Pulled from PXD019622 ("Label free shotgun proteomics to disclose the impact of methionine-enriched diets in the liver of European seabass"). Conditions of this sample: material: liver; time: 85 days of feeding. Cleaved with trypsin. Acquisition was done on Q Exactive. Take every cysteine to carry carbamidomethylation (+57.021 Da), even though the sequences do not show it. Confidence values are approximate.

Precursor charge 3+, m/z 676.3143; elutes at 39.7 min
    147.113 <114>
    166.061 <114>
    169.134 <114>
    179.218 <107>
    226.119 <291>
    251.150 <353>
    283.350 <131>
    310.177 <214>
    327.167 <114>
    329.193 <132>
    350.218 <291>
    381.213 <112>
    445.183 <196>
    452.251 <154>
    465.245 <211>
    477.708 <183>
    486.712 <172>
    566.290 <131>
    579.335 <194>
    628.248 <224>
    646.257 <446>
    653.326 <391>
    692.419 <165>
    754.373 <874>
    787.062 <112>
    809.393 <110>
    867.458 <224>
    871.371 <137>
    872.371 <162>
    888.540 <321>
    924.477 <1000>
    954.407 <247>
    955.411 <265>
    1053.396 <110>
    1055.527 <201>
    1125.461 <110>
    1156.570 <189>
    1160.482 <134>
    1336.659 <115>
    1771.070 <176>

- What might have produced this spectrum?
  GSYHGGSPQTMGLTSNAAYK (very strong)

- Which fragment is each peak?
  147.11 y1, 226.12 int PQ, 310.18 y2, 327.17 y6++, 381.21 y3, 445.18 b4, 452.25 y4, 477.71 b10-H2O++, 486.71 b10++, 566.29 y5, 628.25 b7-H2O, 646.26 b7, 653.33 y6, 754.37 y7, 867.46 y8, 871.37 b9, 924.48 y9, 954.41 b10-H2O, 955.41 b10-H2O iso1, 1055.53 y10, 1156.57 y11, 1160.48 b12

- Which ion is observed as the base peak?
  m/z 924.477 represents y9, namely the last 9 residues (GLTSNAAYK), charge 1+.

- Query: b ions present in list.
  b4, b7, b9, b10 and b12.